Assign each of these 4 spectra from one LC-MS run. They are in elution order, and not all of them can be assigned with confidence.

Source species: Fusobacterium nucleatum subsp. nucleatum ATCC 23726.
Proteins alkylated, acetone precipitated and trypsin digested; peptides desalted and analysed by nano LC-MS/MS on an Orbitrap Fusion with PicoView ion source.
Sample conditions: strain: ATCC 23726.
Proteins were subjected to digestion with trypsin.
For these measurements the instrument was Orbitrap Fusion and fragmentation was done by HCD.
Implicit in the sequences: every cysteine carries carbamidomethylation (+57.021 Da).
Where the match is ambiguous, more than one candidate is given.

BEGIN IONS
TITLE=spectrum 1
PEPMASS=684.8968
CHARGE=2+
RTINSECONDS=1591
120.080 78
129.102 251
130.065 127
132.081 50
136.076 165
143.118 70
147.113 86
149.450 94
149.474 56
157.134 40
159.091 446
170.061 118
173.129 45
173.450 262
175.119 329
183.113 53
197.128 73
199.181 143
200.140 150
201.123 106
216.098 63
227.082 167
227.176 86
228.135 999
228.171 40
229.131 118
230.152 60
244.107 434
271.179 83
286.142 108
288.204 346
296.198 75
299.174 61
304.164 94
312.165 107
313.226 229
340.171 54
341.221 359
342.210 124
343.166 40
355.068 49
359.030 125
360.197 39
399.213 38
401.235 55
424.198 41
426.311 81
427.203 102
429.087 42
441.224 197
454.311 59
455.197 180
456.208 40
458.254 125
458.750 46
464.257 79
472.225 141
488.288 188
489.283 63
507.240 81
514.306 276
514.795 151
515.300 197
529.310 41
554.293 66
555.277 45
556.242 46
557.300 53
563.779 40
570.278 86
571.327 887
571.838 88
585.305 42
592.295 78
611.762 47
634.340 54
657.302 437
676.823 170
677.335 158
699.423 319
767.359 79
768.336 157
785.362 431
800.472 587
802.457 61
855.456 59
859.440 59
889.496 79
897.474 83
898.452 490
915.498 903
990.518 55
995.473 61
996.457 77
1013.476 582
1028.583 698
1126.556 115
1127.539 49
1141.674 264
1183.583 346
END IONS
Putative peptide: GGILLDTKGPEIR
Probability correct: 50%
Other possibilities: GGLLLDTKGPEIR, 50%
Fragment annotation (top candidate):
ion	m/z
b3	228.135
y8	915.498
y5	571.327
y9	1028.583
y7	800.472
b4	341.221
y2	288.204
y1	175.119
y6	699.423
y4	514.306
y10	1141.674
a4	313.226
y9(2+)	514.795
a3	200.140
int IL-28	199.181
y8(2+)	458.254
int IL	227.176
y8-18	897.474
y2-17	271.179
a5	426.311
y5-17	554.293
int TK	230.152
b5	454.311

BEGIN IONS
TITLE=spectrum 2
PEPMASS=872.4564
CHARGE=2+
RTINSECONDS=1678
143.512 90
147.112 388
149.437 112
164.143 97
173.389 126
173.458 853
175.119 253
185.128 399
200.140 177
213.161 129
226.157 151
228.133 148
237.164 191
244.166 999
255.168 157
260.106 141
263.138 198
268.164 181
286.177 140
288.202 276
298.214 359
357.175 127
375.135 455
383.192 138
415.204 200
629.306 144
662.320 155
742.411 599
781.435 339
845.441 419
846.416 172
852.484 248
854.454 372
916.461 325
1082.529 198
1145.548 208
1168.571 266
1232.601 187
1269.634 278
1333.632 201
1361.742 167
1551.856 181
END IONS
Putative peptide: LAILTSGGDAPGM[+15.9949]NAAIR
Probability correct: 90%
Modified residues: oxidation on M13
Elemental formula: C73H126N22O25S
Mass error: -0.2 ppm
Fragment annotation:
ion	m/z
y8	845.441
b2	185.128
b3	298.214
y8-64	781.435
y9	916.461
y2	288.202
y13-64	1168.571
y1	175.119
y12	1145.548
y14	1333.632

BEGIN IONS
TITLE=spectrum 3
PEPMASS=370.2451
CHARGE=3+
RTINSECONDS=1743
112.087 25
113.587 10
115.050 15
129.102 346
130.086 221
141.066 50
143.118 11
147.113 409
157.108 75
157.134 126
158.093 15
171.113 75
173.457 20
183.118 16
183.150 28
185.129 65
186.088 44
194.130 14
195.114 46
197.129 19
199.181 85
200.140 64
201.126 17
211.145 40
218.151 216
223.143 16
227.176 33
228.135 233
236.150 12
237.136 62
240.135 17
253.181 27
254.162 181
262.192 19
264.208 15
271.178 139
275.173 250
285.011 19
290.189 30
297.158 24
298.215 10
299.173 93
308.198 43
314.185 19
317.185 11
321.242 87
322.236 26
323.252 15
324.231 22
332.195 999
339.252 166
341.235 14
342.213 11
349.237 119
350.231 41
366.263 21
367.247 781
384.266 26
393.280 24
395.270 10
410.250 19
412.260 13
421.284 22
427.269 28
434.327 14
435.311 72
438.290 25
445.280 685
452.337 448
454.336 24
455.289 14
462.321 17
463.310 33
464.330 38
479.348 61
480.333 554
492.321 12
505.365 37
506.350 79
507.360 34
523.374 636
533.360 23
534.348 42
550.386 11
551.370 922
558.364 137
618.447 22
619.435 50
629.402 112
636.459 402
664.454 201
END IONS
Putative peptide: RPLIAILGGAK
Probability correct: 99%
Modified residues: none
Elemental formula: C51H93N15O12
Mass error: +0.6 ppm
Fragment annotation:
ion	m/z
y4	332.195
b5	551.370
b3	367.247
y5	445.280
a5	523.374
b4	480.333
a4	452.337
y1	147.113
a6	636.459
y1-18	129.102
y3	275.173
int LGG	228.135
y1-17	130.086
y2	218.151
b6	664.454
b2	254.162
a3	339.252
y6	558.364
int IA-28	157.134
b3-18	349.237
y7	629.402
int LGGA	299.173
int LI-28	199.181
int LG	171.113
int IA	185.129
y2-18	200.140
b2-17	237.136
int GGA	186.088
b5-17	534.348
int PL	211.145
int LI	227.176
b4-17	463.310
int PL-28	183.150
imm. R-17	112.087
b5-18	533.360
int PLI	324.231
y4-18	314.185
b4-18	462.321
y2-17	201.126
y5(2+)	223.143
int GG	115.050
b2-18	236.150
int LG-28	143.118
int LIA	298.215
int PLIA	395.270

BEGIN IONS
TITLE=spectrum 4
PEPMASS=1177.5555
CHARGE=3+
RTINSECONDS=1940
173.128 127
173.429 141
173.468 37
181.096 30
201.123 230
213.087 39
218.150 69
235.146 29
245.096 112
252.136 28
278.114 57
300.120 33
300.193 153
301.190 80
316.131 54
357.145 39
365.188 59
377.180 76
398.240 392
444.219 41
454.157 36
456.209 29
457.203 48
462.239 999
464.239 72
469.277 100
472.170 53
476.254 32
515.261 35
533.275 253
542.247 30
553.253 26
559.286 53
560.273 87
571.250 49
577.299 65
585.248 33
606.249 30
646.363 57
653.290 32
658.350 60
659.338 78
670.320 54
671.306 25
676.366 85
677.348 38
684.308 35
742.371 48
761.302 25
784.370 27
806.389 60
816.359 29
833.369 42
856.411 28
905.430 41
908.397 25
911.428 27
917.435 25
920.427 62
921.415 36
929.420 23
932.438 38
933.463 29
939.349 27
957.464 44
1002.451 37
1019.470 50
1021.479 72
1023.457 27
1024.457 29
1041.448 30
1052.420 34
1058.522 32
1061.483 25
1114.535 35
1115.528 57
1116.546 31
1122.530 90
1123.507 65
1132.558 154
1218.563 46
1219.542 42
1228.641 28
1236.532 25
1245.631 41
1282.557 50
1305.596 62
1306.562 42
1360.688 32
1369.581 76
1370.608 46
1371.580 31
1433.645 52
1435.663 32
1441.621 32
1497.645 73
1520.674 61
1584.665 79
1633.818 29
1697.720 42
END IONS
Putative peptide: TVVYNVNDNILDGSETVISGASCTTNCLAPM[+15.9949]AK
Probability correct: 99%
Modified residues: oxidation on M31
Elemental formula: C146H240N40O55S3
Mass error: +2.0 ppm
Fragment annotation:
ion	m/z
y4	462.239
y4-64	398.240
y5	533.275
b2	201.123
b10	1132.558
b3	300.193
a2	173.128
int PM[+15.9949]	245.096
y5-64	469.277
y10	1122.530
b5-17	560.273
b6	676.366
y15	1584.665
b6-17	659.338
int VYN	377.180
y12	1369.581
y14	1497.645
y9	1021.479
y2	218.150
b5	577.299
y8	920.427
y12-64	1305.596
y15-64	1520.674
b6-18	658.350
y7	806.389
y3	365.188
b10-17	1115.528
y6	646.363
int YN	278.114
int APM[+15.9949]	316.131
b5-18	559.286
y14-64	1433.645
y11	1282.557
b9	1019.470
int NDNI	457.203
y11-64	1218.563
b8	905.430
b11	1245.631
b9-17	1002.451
b10-18	1114.535
y10-64	1058.522
b12	1360.688
b11-17	1228.641
y10-17(2+)	553.253